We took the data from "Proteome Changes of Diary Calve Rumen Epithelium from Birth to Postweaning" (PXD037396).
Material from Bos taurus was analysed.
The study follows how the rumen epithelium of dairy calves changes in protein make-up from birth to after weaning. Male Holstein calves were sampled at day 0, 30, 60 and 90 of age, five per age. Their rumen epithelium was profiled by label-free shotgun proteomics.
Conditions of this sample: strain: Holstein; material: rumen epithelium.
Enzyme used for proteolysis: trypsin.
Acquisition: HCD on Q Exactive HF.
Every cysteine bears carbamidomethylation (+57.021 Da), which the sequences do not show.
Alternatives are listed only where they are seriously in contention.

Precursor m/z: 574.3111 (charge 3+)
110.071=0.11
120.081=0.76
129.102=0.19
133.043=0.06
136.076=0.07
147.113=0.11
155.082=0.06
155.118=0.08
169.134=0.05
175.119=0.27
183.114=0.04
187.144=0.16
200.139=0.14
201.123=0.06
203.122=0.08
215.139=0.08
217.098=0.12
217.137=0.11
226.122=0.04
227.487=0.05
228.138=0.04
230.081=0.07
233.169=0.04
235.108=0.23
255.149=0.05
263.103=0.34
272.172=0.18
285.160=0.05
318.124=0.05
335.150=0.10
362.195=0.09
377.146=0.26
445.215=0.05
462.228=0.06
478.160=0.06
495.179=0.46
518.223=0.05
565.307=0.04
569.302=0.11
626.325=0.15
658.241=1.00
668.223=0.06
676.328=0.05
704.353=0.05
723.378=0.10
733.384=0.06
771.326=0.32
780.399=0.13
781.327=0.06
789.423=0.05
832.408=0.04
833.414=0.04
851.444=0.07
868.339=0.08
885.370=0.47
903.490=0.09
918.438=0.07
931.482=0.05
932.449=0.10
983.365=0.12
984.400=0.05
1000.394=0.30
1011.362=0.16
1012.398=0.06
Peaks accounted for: 175.119 = y1 | 272.172 = y2 | 569.302 = y5 | 285.160 = y5++ | 626.325 = y6 | 723.378 = y7 | 362.195 = y7++ | 780.399 = y8 | 851.444 = y9 | 255.149 = y2-NH3 | 833.414 = y9-H2O | 133.043 = imm. C(cam)
Match: LKQNLCLAGPGPAEPR (90%)
Organism: Bos taurus | Precursor neutral mass: 1719.911 Da | Stretches of unproven order: L1-L7, P12-E14
Looks chimeric with: FDNLYCCR, 2+, precursor 574.24. Ions: 263.103 = b2 | 335.150 = y2 | 377.146 = b3 | 495.179 = y3 | 658.241 = y4 | 771.326 = y5 | 885.370 = y6 | 1000.394 = y7